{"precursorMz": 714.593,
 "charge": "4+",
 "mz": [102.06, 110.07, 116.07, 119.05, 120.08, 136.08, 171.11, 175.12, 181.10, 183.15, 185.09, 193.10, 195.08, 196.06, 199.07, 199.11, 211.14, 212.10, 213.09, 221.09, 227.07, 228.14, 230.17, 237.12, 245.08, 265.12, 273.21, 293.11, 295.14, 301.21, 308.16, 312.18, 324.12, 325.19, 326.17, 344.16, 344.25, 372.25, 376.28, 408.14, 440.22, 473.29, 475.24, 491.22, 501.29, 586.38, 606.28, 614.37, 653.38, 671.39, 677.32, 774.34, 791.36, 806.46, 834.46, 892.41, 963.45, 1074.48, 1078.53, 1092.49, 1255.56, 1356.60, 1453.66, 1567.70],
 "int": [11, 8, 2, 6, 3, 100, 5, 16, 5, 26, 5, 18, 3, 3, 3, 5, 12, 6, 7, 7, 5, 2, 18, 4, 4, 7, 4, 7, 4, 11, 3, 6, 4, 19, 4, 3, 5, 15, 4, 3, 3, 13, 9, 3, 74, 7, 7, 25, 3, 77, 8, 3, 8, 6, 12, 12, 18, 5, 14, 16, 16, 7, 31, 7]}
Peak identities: 102.06: E immonium, 110.07: H immonium, 136.08: Y immonium, 171.11: int. IG, 175.12: y1+, 181.10: int. PT-H2O, 183.15: int. PI-CO, 185.09: int. DP-CO, 193.10: int. GY-CO, 199.11: int. PT, 211.14: int. PI, 212.10: int. NP, 213.09: int. DP, 221.09: int. GY, 227.07: int. ED-H2O, 228.14: int. IN, 230.17: tag ion, 237.12: int. TY-CO, 245.08: int. ED, 265.12: int. TY, 273.21: a1+, 293.11: int. YE, 301.21: b1+, 312.18: y2+, 325.19: int. PIN, 326.17: int. DPI, 344.25: a2+, 372.25: b2+, 408.14: int. YED, 440.22: int. DPIN, 473.29: a3+, 475.24: y3+, 491.22: int. PTYE, 501.29: b3+, 586.38: a4+, 606.28: y4+, 614.37: b4+, 653.38: b5-H2O+, 671.39: b5+, 677.32: y5+, 774.34: y6-NH3+, 791.36: y6+, 806.46: a6+, 834.46: b6+, 892.41: y7+, 963.45: y8+, 1074.48: y9-H2O+, 1078.53: b8+, 1092.49: y9+, 1255.56: y10+, 1356.60: y11+, 1453.66: y12+, 1567.70: y13+
Hits:
1. (+229.16)-AAEIGYEDPINPTYEATNAMYHR, probability 0.99
PTMs: a TMT 6/10/11-plex tag on the N-terminus
Bonds covered: 20 of 22
Neutral mass: 2854.343 Da
Residues the ladder does not order: E7-D8, P9-I10

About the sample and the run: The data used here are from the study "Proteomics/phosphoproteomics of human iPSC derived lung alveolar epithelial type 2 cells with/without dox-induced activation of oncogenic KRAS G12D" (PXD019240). This sample is of Homo sapiens origin. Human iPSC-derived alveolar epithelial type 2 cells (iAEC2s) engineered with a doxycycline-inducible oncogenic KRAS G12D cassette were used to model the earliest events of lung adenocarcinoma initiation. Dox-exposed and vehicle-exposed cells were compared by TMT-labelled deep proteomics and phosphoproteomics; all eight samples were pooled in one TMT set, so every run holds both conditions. The sample: strain: iPSC line with NKX2-1 GFP and SFTPC tdTomato reporters; material: iPSC-derived alveolar epithelial type 2 cells; genotype: doxycycline-inducible KRAS G12D in AAVS1; extract: whole proteome; tmt mix: doxycycline vs vehicle. Protease used: trypsin. Mass spectrometer: Q Exactive HF-X. Processing: isotope clusters collapsed and converted to charge 1; other peaks left as measured.